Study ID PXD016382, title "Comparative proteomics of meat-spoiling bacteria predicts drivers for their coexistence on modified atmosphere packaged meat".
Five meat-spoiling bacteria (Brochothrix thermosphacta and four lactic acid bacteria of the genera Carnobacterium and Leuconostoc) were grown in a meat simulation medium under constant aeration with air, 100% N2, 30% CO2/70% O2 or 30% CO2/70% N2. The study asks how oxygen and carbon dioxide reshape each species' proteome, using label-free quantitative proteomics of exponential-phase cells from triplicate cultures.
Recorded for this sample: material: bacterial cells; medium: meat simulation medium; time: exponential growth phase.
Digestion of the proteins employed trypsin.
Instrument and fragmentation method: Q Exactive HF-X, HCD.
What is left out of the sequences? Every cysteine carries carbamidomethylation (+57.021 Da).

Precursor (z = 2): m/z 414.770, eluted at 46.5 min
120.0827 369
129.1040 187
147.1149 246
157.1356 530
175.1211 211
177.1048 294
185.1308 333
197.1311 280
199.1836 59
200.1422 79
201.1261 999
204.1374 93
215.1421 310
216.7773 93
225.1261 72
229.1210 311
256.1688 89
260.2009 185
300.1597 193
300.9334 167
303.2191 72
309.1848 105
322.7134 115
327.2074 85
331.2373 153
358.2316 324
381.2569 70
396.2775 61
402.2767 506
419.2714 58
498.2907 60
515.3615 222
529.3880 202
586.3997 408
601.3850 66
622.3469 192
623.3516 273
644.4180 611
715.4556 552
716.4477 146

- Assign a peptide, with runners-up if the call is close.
  ELAIAALK
Probability correct: 99%

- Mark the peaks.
  129.1040 y1-H2O; 147.1149 y1; 215.1421 a2; 225.1261 b2-H2O; 256.1688 internal AIA; 260.2009 y2; 327.2074 internal AIAA; 331.2373 y3; 402.2767 y4; 515.3615 y5; 586.3997 y6

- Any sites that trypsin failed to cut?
  Missed cleavages: none.

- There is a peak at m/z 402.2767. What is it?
  At m/z 402.2767 the ion is y4, which denotes the last 4 residues (AALK), charge 1+.

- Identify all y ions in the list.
  y1, y2, y3, y4, y5 and y6.

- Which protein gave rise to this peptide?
  Gfo/Idh/MocA family oxidoreductase (RAK27_01705, A0AAW9JLF0, Carnobacterium maltaromaticum), residues 80 to 87.